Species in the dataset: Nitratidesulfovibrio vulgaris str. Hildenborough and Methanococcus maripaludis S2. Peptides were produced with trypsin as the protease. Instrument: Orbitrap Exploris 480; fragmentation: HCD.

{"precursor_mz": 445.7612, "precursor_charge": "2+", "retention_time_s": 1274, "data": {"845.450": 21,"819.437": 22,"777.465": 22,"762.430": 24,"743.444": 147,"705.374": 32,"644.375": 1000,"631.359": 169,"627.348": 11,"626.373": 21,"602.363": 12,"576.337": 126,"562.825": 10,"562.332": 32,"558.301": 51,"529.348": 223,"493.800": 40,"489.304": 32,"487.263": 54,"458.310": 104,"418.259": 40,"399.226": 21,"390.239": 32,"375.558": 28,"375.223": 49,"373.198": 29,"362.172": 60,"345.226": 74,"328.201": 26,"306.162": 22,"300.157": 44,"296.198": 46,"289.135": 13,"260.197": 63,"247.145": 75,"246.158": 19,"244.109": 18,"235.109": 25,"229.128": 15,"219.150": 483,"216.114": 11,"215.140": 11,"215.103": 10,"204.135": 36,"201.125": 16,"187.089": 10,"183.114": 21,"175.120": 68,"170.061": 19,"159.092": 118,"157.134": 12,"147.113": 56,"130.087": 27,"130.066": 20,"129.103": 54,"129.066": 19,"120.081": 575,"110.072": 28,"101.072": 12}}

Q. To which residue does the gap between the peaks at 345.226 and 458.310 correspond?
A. The step is 113.084; leucine or isoleucine (L/I) has residue mass 113.084 and matches it.

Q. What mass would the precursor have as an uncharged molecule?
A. 889.508 Da, where the mass equals 2 times (m/z − 1.00728).

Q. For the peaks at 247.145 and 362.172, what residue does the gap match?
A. It works out to 115.027, which fits aspartate (D) (residue mass 115.027).

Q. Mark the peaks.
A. y1 +R at 175.120, y2 +A at 246.158, y3 +V at 345.226, y4 +I at 458.310, y5 +A at 529.348, y6 +D at 644.375, y7 +V at 743.444, b2 +FV at 247.145, b3 +D at 362.172, y2-NH3 at 229.128, y3-NH3 at 328.201, b6-H2O at 627.348, a2 at 219.150, VD internal at 215.103, DAI internal at 300.157, VDAI internal at 399.226, F immonium at 120.081

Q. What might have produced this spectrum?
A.
- FVDAIVAR (99%)